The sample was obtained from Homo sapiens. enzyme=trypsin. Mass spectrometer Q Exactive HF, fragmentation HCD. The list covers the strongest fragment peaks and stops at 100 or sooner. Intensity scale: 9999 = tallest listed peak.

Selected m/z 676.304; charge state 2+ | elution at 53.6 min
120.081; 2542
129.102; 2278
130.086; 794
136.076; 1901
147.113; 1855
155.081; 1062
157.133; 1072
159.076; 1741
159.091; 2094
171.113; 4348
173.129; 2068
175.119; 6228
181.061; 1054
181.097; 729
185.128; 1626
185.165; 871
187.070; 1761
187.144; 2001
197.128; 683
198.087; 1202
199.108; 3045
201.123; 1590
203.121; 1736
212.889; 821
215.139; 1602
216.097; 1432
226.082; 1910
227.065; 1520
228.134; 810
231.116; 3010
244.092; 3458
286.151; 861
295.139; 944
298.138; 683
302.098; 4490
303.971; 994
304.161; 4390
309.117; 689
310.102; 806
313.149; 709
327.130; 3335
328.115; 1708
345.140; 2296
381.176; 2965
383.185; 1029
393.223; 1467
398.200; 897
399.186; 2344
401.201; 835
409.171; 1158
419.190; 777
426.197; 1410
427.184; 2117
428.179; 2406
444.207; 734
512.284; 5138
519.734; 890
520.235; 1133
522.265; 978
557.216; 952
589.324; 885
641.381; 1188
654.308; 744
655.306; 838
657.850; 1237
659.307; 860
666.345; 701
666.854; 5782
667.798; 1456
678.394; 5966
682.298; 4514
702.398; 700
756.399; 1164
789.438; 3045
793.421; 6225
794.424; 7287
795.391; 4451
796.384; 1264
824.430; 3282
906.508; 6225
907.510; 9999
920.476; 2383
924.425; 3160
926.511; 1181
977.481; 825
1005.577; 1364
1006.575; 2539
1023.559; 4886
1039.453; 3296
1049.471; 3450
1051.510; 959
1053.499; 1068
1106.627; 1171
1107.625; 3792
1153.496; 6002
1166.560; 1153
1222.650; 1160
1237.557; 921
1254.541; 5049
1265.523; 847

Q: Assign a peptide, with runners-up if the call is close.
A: PTNDEIC(+57.02)EAFR
How sure: 99%

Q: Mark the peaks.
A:
m/z 120.081: immonium F
m/z 171.113: a2
m/z 175.119: y1
m/z 181.097: b2-H2O
m/z 199.108: b2
m/z 295.139: b3-H2O
m/z 313.149: b3
m/z 393.223: y3
m/z 398.200: y6++
m/z 428.179: b4
m/z 520.235: y8++
m/z 522.265: y4
m/z 557.216: b5
m/z 667.798: prec-NH3++
m/z 682.298: y5
m/z 795.391: y6
m/z 924.425: y7
m/z 1039.453: y8
m/z 1153.496: y9
m/z 1254.541: y10

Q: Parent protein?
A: Vitamin D-binding protein (GC, P02774), residues 139 to 149 (shared; other genes: 1).

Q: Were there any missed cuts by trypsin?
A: No missed cleavages.

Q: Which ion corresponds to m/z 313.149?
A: Peak at m/z 313.149, assigned b3: the first 3 residues (PTN), charge 1+.

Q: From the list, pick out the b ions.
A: b2, b3, b4 and b5.